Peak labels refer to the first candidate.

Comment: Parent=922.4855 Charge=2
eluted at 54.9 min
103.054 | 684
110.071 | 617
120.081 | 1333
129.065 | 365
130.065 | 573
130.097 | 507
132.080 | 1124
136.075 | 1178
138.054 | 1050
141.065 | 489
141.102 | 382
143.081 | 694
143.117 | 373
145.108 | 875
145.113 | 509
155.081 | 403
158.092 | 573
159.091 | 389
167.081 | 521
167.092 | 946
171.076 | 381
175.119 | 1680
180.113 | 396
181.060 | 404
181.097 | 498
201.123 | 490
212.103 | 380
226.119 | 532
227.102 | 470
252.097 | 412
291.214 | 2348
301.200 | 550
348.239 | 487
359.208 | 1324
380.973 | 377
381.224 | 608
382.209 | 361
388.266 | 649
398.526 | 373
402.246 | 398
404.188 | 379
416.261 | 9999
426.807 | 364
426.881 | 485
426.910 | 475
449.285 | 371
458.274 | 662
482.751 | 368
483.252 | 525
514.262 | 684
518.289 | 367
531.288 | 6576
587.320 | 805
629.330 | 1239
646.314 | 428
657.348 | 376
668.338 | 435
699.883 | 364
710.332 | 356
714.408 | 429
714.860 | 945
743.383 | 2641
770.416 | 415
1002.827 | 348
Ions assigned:
ion	m/z
y1	175.119
y3	416.261
y4	531.288
y5	646.314
y10++	629.330
y12++	743.383
b2	359.208
b3	458.274
b4	587.320
b10++	657.348
b11++	714.860
y1-NH3	158.092
y4-NH3	514.262
tag ion	145.108
Putative IDs:
#1 [+144.1021]-VDVERDNLLDDLQR | 99%
Calculated mass: 1842.9557 Da; Intensity explained: 51%; Bond coverage: 7 of 13; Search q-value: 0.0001; Source protein: Desmin (DES, P17661); Location: 176-189; Taxon: Homo sapiens; Stretches of unproven order: V1-D2, R5-L9, L12-Q13

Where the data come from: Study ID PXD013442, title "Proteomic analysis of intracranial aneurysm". The sample was sourced from Homo sapiens. Experimental condition: material: brain vessel tissue; groups in itraq mix: control and three intracranial aneurysm subgroups (pooled). The protease used was trypsin. Instrument and fragmentation method: LTQ Orbitrap, HCD.